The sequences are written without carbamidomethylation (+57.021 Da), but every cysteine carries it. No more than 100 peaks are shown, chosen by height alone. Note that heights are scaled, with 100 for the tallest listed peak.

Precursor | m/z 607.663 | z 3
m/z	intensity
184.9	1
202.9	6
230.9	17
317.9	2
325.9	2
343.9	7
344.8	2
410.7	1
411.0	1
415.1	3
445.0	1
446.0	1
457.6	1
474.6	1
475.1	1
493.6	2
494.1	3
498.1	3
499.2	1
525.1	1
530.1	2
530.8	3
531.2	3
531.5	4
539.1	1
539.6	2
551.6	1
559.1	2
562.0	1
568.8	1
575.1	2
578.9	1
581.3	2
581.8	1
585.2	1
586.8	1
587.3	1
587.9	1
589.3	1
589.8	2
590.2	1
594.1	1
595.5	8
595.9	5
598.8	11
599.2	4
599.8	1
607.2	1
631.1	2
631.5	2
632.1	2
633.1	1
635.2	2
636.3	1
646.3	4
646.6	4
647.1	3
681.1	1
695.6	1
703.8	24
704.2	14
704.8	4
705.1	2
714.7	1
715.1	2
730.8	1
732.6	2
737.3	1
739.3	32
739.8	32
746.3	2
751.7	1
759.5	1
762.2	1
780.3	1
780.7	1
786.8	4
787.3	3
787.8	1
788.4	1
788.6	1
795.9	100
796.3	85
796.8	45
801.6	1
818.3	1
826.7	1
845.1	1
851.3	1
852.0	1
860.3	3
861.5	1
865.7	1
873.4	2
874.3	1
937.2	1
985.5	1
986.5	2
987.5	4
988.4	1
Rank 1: TELADTLEEIAHPLLR
ID confidence: 0.99
Modifications: none
Elemental formula: C80H133N21O27
Calculated monoisotopic mass: 1819.9680 Da
Bond coverage: 7 of 15
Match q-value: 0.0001
Neutral mass: 1819.967 Da
Order taken from the database: L7-H12, P13-R16
Assignments: y(4) at 498.1; y(10)^2 at 595.5; y(11)^2 at 646.3; y(12)^2 at 703.8; y(13)^2 at 739.3; y(14)^2 at 795.9; y(15)^2 at 860.3; b(2) at 230.9; b(3) at 343.9; b(4) at 415.1; b(5) at 530.1; y(14)-H2O^2 at 786.8; a(2) at 202.9; y(4) 13C at 499.2

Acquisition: The sample was taken from Rhizobium cf. leguminosarum. Sample details: material: whole cell lysate; treatment: sulfoquinovose. The digestion used trypsin. Fragmentation by CID; spectra measured on LTQ Orbitrap Elite. The fragment scans are low resolution (about ±0.5 m/z).